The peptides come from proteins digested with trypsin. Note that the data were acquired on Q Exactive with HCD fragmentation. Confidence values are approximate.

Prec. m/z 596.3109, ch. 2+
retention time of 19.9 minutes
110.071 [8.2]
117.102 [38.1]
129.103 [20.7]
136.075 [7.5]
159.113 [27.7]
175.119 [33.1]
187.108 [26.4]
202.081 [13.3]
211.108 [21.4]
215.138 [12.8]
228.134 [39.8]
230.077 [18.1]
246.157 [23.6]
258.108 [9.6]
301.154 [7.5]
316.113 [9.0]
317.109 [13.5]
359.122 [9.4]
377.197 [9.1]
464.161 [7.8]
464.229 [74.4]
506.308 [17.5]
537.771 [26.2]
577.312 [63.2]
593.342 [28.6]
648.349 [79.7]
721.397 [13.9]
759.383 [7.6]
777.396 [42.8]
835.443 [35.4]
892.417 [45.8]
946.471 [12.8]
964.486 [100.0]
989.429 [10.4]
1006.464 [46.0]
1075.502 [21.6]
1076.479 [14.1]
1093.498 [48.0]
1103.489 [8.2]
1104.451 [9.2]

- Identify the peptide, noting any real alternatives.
  VQENQSFIAR [99%]

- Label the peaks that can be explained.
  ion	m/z
y1	175.119
b2-NH3	211.108
b2	228.134
y2	246.157
y4	506.308
y9-H2O 2+	537.771
y5	593.342
y6	721.397
y7	835.443
b8	946.471
y8	964.486
Likely also present: VSNDEAISMAR (2+, m/z 596.79): b2 187.108, y3 377.197, y4 464.229, y5 577.312, y6 648.349, y7 777.396, y8 892.417, y9 1006.464, y10 1093.498